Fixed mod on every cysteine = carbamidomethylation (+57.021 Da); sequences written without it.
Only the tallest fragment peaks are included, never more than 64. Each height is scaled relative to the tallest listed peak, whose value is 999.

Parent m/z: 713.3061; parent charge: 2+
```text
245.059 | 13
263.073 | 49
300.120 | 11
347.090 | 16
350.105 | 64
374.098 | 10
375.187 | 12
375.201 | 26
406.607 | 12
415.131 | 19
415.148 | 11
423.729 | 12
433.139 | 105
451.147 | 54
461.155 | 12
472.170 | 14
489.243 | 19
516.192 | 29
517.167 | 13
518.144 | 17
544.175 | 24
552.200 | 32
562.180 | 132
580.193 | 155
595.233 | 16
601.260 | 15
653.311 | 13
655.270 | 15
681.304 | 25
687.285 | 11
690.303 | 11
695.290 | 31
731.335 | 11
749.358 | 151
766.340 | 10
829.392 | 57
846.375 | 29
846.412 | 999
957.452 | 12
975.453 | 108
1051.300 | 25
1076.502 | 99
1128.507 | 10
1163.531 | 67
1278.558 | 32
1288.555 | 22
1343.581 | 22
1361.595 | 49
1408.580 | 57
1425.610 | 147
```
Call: M[+15.9949]DSTEPPYNEAR
How sure: 99%
Modifications: oxidation on M1
Error: +6.9 ppm
Intensity explained: 78%
Backbone bonds with an ion: 8 of 11
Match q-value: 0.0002
Precursor neutral mass: 1424.598 Da
Order not fixed by the main ion series: P7-Y8, E10-R12
Ions assigned: 245.059 [b2-H2O] | 263.073 [b2] | 350.105 [b3] | 375.187 [y6²⁺] | 375.201 [y3] | 433.139 [b4-H2O] | 451.147 [b4] | 489.243 [y4] | 516.192 [b5-CH4SO] | 552.200 [a5] | 562.180 [b5-H2O] | 580.193 [b5] | 601.260 [PPYNE internal] | 681.304 [parent-CH4SO²⁺] | 731.335 [y6-H2O] | 749.358 [y6] | 829.392 [y7-NH3] | 846.412 [y7] | 957.452 [y8-H2O] | 975.453 [y8] | 1076.502 [y9] | 1163.531 [y10] | 1278.558 [y11]

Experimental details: Enzyme used for proteolysis: trypsin. The spectra were recorded on timsTOF Pro.